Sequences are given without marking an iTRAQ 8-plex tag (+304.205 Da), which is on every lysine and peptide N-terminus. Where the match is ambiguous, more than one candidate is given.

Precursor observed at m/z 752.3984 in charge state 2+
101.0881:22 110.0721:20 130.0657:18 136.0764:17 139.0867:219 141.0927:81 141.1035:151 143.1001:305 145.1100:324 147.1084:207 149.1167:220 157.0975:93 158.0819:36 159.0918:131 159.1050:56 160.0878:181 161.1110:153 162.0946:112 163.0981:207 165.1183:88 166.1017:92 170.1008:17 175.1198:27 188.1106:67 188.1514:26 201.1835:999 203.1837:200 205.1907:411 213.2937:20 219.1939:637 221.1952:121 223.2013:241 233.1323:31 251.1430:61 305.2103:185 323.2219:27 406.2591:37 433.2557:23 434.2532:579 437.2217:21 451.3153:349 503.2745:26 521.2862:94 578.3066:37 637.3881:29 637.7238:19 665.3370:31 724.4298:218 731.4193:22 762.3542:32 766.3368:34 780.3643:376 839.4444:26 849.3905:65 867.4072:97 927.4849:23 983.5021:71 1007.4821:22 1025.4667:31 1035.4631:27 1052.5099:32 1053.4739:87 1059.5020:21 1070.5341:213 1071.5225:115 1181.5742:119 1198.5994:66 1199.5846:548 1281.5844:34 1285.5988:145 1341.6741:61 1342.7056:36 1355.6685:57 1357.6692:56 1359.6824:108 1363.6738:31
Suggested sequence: ESGSDSWK (confidence 0.99)
Calculated mass: 1502.7826 Da
Error: -0.3 ppm
Explained intensity: 28%
Backbone bonds with an ion: 7 of 7
Neutral mass: 1502.782 Da
Fragment annotation: {"451.3153": "y(1) +K", "637.3881": "y(2) +W", "724.4298": "y(3) +S", "839.4444": "y(4) +D", "983.5021": "y(6) +GS", "1070.5341": "y(7) +S", "434.2532": "b(1) +E", "521.2862": "b(2) +S", "578.3066": "b(3) +G", "665.3370": "b(4) +S", "780.3643": "b(5) +D", "867.4072": "b(6) +S", "1053.4739": "b(7) +W", "503.2745": "b(2)-H2O", "762.3542": "b(5)-H2O", "849.3905": "b(6)-H2O", "1035.4631": "b(7)-H2O", "406.2591": "a(1)", "159.0918": "W immonium", "305.2103": "intact tag"}

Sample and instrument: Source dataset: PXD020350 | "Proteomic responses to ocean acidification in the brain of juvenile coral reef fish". The material is from Acanthochromis polyacanthus. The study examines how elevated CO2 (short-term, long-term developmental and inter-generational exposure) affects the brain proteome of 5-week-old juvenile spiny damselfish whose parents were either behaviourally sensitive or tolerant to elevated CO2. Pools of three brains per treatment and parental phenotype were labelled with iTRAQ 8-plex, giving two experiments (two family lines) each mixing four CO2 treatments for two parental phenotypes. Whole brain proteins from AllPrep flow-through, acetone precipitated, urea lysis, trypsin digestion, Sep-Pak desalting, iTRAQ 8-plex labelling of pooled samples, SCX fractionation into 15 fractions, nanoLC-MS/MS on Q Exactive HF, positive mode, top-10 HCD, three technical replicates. The sample: material: whole brain; time: juvenile, 5 weeks old; extract: protein, tryptic peptides, SCX fractionated; mixed channels: control and elevated CO2 (short-term, long-term, inter-generational) for sensitive and tolerant parental phenotypes. For digestion, trypsin was used. For these measurements the instrument was Q Exactive HF.